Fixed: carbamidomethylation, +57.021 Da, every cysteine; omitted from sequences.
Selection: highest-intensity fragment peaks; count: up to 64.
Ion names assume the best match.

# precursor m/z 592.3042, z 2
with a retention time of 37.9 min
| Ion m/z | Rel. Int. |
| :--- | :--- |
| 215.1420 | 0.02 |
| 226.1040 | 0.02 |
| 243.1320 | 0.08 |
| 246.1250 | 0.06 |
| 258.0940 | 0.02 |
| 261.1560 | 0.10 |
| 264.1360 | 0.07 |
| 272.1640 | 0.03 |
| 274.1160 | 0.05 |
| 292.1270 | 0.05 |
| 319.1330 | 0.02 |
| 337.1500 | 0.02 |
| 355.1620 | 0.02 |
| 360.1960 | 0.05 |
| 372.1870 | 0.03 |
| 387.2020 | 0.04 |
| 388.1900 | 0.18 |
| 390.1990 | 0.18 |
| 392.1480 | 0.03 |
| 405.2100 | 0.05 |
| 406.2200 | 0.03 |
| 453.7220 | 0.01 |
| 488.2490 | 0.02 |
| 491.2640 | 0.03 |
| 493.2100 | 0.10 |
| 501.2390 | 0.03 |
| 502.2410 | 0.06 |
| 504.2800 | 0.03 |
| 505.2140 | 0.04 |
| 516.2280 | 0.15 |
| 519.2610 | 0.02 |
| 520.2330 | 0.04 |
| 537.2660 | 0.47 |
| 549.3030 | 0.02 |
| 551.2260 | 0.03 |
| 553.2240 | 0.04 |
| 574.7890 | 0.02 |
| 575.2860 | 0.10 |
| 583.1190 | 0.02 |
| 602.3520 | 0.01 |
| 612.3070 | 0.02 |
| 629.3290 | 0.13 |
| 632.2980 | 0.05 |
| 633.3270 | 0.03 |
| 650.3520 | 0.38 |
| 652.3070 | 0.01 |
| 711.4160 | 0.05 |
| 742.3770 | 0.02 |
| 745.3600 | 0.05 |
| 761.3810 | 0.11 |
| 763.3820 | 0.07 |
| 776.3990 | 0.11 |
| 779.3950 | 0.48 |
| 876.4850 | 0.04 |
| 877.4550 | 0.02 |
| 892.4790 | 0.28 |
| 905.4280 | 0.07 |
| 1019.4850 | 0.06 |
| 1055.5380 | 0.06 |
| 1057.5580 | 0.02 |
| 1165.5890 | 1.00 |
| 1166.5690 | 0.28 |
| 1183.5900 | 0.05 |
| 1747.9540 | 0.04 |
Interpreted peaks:
| m/z | ion |
|---|---|
| 261.1560 | y2 |
| 390.1990 | y3 |
| 537.2660 | y4 |
| 650.3520 | y5 |
| 779.3950 | y6 |
| 892.4790 | y7 |
| 1055.5380 | y8 |
| 292.1270 | b2 |
| 405.2100 | b3 |
| 372.1870 | y3-H2O |
| 519.2610 | y4-H2O |
| 633.3270 | y5-NH3 |
| 761.3810 | y6-H2O |
| 274.1160 | b2-H2O |
| 387.2020 | b3-H2O |
| 388.1900 | b3-NH3 |
| 629.3290 | b5-H2O |
| 776.3990 | b6-H2O |
| 1019.4850 | b8-H2O |
| 264.1360 | a2 |
| 243.1320 | int LE |
Rank 1: QYLEIFENK (prob. 99%)
Modifications: none; Formula: C55H82N12O17; Theoretical neutral mass: 1182.5921 Da; Error: +1.5 ppm; Backbone bonds with an ion: 7 of 8; Observed mass: 1182.594 Da; Residues the ladder does not order: N8-K9

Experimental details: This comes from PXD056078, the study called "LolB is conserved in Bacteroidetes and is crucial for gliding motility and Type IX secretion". Species: Flavobacterium johnsoniae. The proteins underwent trypsin digestion. Acquisition was done on timsTOF Pro.